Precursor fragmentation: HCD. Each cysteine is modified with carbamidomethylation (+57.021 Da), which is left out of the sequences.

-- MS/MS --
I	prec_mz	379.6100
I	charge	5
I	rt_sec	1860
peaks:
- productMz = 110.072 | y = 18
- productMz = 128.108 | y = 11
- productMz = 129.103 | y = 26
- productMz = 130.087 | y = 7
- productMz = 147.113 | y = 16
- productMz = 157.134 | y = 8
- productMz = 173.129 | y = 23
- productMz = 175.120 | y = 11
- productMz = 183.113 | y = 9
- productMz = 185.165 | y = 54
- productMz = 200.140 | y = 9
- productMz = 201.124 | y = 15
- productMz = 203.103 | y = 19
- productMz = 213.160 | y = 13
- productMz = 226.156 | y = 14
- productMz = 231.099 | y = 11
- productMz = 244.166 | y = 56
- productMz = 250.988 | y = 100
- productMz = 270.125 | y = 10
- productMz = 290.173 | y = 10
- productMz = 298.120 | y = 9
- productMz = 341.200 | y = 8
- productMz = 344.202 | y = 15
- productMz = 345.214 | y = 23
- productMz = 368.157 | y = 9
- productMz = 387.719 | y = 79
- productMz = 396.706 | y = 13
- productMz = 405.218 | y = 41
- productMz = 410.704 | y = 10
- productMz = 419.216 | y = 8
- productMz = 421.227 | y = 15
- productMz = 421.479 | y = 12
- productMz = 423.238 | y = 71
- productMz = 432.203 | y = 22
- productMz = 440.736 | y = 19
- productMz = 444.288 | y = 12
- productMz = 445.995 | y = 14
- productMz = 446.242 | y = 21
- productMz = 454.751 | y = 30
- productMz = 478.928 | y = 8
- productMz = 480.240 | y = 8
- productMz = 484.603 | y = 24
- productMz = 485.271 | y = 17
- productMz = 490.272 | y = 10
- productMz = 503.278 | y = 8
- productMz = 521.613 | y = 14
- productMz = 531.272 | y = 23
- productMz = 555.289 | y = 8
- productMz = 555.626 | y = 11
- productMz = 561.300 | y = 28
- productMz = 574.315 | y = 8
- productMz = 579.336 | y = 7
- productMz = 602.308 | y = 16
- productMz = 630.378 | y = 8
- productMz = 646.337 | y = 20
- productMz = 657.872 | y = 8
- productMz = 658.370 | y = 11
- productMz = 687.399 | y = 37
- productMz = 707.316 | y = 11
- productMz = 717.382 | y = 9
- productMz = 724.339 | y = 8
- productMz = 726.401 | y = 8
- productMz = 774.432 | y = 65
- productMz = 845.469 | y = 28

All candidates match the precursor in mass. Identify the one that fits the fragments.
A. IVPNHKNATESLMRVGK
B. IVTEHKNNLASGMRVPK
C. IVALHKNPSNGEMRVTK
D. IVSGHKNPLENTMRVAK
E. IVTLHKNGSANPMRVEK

Selected: B, IVTEHKNNLASGMRVPK.

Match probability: 90%
Identified fragments:
147.11: y1
244.17: y2
630.38: y5
687.40: y6
344.20: y6^2+
774.43: y7
387.72: y7^2+
845.47: y8
423.24: y8^2+
657.87: y12^2+
726.40: y13^2+
484.60: y13^3+
561.30: y15^3+
213.16: b2
129.10: y1-18
130.09: y1-17
226.16: y2-18
185.17: a2
173.13: internal VT-28
183.11: internal VT-18
201.12: internal VT
203.10: internal TE-28
231.10: internal TE
368.16: internal TEH
432.20: internal SGMR
110.07: imm. H
658.37: y12^2+ iso1